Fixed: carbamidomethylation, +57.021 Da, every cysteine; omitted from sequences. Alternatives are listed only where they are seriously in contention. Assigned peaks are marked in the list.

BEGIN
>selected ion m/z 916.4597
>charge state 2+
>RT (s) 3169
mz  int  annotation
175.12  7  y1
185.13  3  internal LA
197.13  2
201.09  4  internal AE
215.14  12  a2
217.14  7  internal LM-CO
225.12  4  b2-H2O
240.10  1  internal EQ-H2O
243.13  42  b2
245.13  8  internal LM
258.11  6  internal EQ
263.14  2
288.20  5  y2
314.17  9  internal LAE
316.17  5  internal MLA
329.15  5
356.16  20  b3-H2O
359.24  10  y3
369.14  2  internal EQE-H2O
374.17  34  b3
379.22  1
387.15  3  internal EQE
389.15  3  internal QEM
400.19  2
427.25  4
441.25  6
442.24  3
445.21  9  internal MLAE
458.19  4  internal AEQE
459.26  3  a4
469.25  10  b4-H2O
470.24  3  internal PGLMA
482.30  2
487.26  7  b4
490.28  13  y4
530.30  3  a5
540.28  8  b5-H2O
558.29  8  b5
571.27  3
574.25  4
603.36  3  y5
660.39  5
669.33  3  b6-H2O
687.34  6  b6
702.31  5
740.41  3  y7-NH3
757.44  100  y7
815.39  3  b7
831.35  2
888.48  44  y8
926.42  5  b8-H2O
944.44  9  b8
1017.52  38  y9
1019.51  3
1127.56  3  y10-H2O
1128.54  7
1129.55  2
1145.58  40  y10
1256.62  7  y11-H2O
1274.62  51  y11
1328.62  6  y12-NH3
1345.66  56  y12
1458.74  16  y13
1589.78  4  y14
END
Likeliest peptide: ELMLAEQEMPGLMALR [firm]
Precursor error: +0.4 ppm
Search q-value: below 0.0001
Protein's organism: Nezara viridula
Stretches of unproven order: E1-L2, P10-G11

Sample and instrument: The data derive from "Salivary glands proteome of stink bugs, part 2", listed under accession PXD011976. Species sampled: Nezara viridula. Salivary gland proteomes of two phytophagous stink bugs, the invasive brown marmorated stink bug and the native southern green stink bug, were characterised by LC-MS/MS to compare salivary protein functions relevant to plant-insect interactions. This part of the dataset holds the southern green stink bug sample. Proteolysis was carried out with trypsin. The data come from Q Exactive Plus.